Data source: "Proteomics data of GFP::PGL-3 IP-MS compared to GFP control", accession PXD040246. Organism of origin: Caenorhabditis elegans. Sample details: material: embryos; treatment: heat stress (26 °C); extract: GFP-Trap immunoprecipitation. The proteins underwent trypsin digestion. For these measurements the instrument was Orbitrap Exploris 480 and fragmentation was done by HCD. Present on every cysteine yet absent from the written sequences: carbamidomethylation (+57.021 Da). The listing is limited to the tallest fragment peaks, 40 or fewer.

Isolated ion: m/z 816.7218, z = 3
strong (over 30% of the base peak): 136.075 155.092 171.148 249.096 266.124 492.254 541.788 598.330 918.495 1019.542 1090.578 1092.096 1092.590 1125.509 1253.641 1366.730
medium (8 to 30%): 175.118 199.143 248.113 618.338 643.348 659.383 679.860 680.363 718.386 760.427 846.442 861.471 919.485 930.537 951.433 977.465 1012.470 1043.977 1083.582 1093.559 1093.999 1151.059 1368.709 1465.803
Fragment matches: 175.118 [y1]; 618.338 [y5]; 977.465 [y8]; 1043.977 [y17^2+]; 1125.509 [y18^2+]; 199.143 [b2]; 171.148 [a2]; 136.075 [immonium Y]
Proposed peptides:
#1 VVYGENEIEM[Oxidation]YKTEEGLICR: 0.90
Theoretical neutral mass: 2447.1349 Da; Precursor mass error: +3.6 ppm; Explained intensity: 19%; Observed mass: 2447.144 Da